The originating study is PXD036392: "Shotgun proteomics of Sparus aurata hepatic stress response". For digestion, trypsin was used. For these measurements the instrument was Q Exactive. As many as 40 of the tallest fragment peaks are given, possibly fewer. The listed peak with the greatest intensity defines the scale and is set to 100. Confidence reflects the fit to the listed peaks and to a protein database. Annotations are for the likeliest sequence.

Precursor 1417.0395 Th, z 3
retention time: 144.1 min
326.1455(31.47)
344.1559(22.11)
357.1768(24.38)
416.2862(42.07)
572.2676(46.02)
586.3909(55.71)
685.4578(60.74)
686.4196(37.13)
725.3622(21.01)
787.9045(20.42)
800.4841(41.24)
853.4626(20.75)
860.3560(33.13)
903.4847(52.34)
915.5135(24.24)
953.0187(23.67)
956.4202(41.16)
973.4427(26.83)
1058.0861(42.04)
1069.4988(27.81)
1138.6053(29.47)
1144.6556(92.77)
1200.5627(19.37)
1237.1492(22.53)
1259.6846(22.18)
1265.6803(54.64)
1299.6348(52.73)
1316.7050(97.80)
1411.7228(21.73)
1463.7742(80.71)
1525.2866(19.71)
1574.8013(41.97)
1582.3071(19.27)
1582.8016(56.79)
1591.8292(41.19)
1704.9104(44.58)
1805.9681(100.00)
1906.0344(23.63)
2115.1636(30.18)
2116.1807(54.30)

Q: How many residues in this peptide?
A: A total of 38 residues.

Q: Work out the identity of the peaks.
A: y(4)+ = 416.2862; y(6)+ = 586.3909; y(7)+ = 685.4578; y(8)+ = 800.4841; y(9)+ = 915.5135; y(11)+ = 1144.6556; y(12)+ = 1259.6846; y(13)+ = 1316.7050; y(14)+ = 1463.7742; y(15)+ = 1591.8292; y(16)+ = 1704.9104; y(17)+ = 1805.9681; y(17)++ = 903.4847; y(18)++ = 953.0187; y(20)+ = 2115.1636; y(20)++ = 1058.0861; y(23)++ = 1237.1492; y(28)++ = 1525.2866; y(29)++ = 1582.3071; b(3)+ = 357.1768; b(5)+ = 572.2676; b(7)+ = 860.3560; b(8)+ = 973.4427; b(10)+ = 1200.5627; b(11)+ = 1299.6348; y(15)-NH3+ = 1574.8013; y(15)-NH3++ = 787.9045; b(8)-NH3+ = 956.4202; b(9)-NH3+ = 1069.4988; int(QNT-H2O) = 326.1455; int(QNT) = 344.1559; y(29)++ isotope = 1582.8016; y(20)+ isotope = 2116.1807

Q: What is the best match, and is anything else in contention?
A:
  DIQNTQC(+57.02)LLNVEYQGPTC(+57.02)PLVTIQFGDTKDDVGLGLVK | 99%